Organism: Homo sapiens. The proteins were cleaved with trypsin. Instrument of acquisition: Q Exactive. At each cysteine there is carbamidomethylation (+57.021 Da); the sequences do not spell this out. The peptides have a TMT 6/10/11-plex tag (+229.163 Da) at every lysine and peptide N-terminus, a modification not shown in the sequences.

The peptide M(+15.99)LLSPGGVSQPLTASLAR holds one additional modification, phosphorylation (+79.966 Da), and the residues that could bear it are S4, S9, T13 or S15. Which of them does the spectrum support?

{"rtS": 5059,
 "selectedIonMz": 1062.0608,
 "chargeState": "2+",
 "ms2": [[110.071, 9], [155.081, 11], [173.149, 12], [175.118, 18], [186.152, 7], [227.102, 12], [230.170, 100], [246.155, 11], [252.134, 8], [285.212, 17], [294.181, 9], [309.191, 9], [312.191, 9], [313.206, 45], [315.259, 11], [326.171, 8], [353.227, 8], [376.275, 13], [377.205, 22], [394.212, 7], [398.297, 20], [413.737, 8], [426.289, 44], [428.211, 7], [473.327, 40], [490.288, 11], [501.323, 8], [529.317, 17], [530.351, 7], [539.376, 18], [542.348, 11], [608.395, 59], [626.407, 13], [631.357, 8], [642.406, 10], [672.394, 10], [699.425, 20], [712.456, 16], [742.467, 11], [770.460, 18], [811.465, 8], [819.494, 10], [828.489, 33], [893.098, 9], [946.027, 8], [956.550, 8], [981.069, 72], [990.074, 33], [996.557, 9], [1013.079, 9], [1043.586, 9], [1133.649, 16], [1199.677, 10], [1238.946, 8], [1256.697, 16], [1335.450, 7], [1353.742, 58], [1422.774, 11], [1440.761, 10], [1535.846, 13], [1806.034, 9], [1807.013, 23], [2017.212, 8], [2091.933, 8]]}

The ions y12 at 1199.677, y13 at 1256.697 and y14 at 1353.742 fit S4 and not S9. The modification must be on S4, not on T13, to fit y8 at 828.489, y13 at 1256.697 and y14 at 1353.742. Evidence: y8 at 828.489, y13 at 1256.697 and y14 at 1353.742. Fits S4. Does not fit S15. S4 is the site: M(+15.99)LLS(+79.97)PGGVSQPLTASLAR.

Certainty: 0.99
Ions assigned: 175.12 y1, 230.17 cleaved tag, 246.16 y2, 294.18 internal-PLT-H2O, 312.19 internal-PLT, 377.21 b1, 426.29 b2-CH4SO, 490.29 b2, 539.38 b3-CH4SO, 672.39 b4-H3PO4, 811.47 y8-NH3, 828.49 y8, 956.55 y9, 1013.08 precursor-H3PO4++, 1043.59 y10, 1199.68 y12, 1256.70 y13, 1353.74 y14, 1422.77 y15-H3PO4, 1535.85 y16-H3PO4